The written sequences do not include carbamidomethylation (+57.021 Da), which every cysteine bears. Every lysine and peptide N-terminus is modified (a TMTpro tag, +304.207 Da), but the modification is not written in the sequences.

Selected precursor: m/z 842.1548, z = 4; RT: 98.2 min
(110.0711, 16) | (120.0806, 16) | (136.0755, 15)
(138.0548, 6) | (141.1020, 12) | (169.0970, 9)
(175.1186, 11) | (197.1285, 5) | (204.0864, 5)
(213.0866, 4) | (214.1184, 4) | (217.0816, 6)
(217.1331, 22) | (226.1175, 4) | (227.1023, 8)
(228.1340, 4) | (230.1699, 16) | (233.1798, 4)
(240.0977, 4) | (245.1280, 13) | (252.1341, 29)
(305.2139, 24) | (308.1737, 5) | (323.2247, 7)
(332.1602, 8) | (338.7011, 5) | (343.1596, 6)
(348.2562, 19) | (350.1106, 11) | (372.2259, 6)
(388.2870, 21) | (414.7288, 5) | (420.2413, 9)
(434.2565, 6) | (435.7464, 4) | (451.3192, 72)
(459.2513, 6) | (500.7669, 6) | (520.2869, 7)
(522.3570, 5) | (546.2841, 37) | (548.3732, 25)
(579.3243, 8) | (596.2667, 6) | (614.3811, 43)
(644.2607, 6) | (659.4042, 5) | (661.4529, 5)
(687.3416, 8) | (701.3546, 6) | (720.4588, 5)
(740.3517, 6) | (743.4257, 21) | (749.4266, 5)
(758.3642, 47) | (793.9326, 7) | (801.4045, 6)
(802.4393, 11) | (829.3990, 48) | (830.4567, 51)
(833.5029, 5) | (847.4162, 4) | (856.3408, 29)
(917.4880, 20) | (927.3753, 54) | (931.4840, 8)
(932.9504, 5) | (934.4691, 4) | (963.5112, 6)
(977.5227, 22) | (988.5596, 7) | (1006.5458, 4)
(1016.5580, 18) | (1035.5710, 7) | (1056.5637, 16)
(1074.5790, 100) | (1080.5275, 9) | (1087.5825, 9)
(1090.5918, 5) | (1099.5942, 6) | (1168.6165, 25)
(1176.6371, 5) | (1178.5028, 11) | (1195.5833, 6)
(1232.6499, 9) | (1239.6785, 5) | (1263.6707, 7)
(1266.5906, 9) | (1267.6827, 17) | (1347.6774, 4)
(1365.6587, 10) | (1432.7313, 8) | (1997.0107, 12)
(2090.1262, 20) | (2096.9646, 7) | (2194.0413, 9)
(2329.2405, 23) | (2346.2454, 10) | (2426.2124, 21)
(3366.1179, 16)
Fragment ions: [(120.0806, "imm(F)"), (136.0755, "imm(Y)"), (141.1020, "int. AP-CO"), (169.0970, "int. AP"), (197.1285, "int. VP"), (213.0866, "int. PD"), (217.0816, "int. SE"), (217.1331, "int. PF-CO"), (227.1023, "int. PE"), (245.1280, "int. PF"), (305.2139, "intact tag"), (332.1602, "int. PFS"), (350.1106, "int. PAT[+79.9663]"), (420.2413, "b1"), (451.3192, "y1"), (459.2513, "b2-H2O"), (546.2841, "b3-H3PO4"), (614.3811, "y2"), (644.2607, "b3"), (659.4042, "int. PEK"), (743.4257, "y3"), (758.3642, "b5-H3PO4"), (829.3990, "b6-H3PO4"), (830.4567, "y4"), (856.3408, "b5"), (917.4880, "int. PEKEE"), (927.3753, "b6"), (977.5227, "y5"), (1016.5580, "int. PEKEEV"), (1056.5637, "y6-H2O"), (1074.5790, "y6"), (1178.5028, "b9-H3PO4"), (2090.1262, "y12"), (2194.0413, "b15-H3PO4")]
Best candidate: DGS[+79.9663]PDAPAT[+79.9663]PEKEEVPFSEYK
Chance of being right: 99%
Elemental formula: C125[13C]21H226N26[15N]6O53P2
Precursor mass error: -2.2 ppm
Matched intensity: 58%
Cleavages seen: 11 of 20
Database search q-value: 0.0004
Species: Rattus norvegicus
Precursor neutral mass: 3364.590 Da
Stretches of unproven order: G2-S3, P4-D5, P7-T9, P10-V15

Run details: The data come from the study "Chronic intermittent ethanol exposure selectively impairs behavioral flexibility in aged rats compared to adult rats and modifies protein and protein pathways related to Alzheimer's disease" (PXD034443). The sample comes from Rattus norvegicus. Sample details: material: hippocampus; time: aged (70 weeks old at start); extract: phosphopeptide enrichment; tmt mix: ethanol gavage and water gavage rats; fraction: 4. Peptides were produced with trypsin as the protease. The mass spectrometer used for acquisition was Q Exactive HF.